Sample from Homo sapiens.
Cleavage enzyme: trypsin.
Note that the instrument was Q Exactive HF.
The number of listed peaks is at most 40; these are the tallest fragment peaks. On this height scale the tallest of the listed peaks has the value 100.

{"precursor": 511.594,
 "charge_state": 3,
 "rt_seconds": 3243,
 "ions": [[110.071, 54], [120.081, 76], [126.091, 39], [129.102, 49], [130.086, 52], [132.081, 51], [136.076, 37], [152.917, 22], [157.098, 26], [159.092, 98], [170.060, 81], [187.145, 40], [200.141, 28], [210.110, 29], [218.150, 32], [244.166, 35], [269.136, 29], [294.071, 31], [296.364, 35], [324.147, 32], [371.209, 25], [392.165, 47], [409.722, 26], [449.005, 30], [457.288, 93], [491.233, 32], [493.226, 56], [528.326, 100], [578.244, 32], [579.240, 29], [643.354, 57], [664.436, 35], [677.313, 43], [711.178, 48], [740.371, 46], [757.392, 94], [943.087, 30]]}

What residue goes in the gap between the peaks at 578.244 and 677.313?
Gap 99.069: valine (V), residue mass 99.068.

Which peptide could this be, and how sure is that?
- WPFM(ox)VVNDAGRPK (high, 99%)

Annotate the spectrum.
y2 at 244.166; y4 at 457.288; y5 at 528.326; y6 at 643.354; y7 at 757.392; b4 at 578.244; b5 at 677.313; y1-H2O at 129.102; y1-NH3 at 130.086; y7-NH3 at 740.371; int. PFM(ox) at 392.165; int. PFM(ox)V at 491.233; imm(F) at 120.081; imm(W) at 159.092

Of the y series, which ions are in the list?
y2, y4, y5, y6 and y7.

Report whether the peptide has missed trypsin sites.
The peptide contains none.

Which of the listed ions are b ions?
b4 and b5.